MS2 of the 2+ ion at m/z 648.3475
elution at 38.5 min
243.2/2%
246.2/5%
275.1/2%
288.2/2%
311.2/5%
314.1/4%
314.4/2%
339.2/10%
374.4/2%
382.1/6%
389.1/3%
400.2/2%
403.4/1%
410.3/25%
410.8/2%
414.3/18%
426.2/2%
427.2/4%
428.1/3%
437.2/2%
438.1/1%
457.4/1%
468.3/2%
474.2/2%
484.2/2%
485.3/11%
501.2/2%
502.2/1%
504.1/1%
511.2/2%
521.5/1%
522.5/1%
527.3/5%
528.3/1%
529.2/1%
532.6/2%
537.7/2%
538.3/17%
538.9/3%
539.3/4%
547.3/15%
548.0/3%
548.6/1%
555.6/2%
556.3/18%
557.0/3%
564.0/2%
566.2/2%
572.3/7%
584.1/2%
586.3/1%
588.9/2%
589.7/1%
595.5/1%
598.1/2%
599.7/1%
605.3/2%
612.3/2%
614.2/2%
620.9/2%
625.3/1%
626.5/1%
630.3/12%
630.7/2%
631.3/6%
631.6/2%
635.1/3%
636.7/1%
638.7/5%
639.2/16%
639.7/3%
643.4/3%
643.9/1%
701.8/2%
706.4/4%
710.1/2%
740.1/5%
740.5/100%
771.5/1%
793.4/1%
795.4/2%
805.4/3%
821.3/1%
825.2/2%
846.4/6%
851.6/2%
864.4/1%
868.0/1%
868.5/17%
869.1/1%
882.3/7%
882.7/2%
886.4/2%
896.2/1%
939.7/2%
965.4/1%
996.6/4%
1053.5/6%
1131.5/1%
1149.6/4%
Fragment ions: y2 (246.2); b4-H2O (339.2); b5-H2O (410.3); y4 (414.3); y5-NH3 (468.3); y5 (485.3); y12 2+ (527.3); b6-H2O (538.3); b6 (556.3); y6 (572.3); parent-H2O 2+ (639.2); y7 (643.4); b8-H2O (706.4); y8 (740.5); y9 (868.5); b10 (882.3); y10 (939.7); y11 (996.6); y12 (1053.5)
Possible sequences:
  ELGGAQPASAPAVK - 99%
Chemical formula: C56H94N16O19
Bond coverage: 10 of 13
Protein: Uncharacterized protein (AB1Y20_006965, A0AB34J1V7)
Protein positions: 2141-2154
Taxon: Prymnesium parvum
Precursor neutral mass: 1294.680 Da
Order taken from the database: E1-L2, P11-A12, V13-K14

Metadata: The sample was sourced from Prymnesium parvum. Recorded for this sample: strain: 12B1; material: lyophilized cell pellet; extract: tryptic peptides (urea/SDS lysate). Peptides were produced with trypsin as the protease. Fragmentation was carried out by CID, with Orbitrap Fusion as the instrument. The fragment scans are low resolution (about ±0.5 m/z).